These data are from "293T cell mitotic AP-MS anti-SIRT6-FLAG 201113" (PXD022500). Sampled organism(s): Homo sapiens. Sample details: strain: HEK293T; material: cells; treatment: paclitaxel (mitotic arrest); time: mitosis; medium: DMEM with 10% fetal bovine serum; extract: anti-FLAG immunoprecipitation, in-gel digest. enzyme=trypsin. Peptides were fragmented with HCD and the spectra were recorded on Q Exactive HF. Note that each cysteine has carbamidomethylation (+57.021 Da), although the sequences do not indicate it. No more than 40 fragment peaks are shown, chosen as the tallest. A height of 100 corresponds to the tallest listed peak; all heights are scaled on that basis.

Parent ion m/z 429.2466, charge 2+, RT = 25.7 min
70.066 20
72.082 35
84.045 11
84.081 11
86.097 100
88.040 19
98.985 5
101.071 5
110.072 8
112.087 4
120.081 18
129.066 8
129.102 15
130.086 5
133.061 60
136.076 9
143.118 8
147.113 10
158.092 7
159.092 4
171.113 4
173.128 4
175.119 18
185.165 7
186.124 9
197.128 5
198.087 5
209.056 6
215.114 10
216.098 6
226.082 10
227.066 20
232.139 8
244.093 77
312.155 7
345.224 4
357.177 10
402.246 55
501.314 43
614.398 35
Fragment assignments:
  175.119 y1+ +R
  232.139 y2+ +G
  345.224 y3+ +L
  402.246 y4+ +G
  501.314 y5+ +V
  614.398 y6+ +L
  244.093 b2+ +DQ
  357.177 b3+ +L
  158.092 y1-NH3+
  215.114 y2-NH3+
  226.082 b2-H2O+
  227.066 b2-NH3+
  88.040 a1+
  216.098 a2+
  143.118 internal GL-CO
  171.113 internal GL
  72.082 V immonium
  84.045 Q-NH3 immonium
  86.097 L/I immonium
  101.071 Q immonium
  112.087 R-NH3 immonium
Proposed peptides:
  DQLVGLGR (0.99)
Modifications: none; Error: +2.3 ppm; Share of listed intensity explained: 69%; Cleavages seen: 6 of 7; Protein match: Elongator complex protein 1 (ELP1, O95163); Residues whose order the peaks leave open: D1-Q2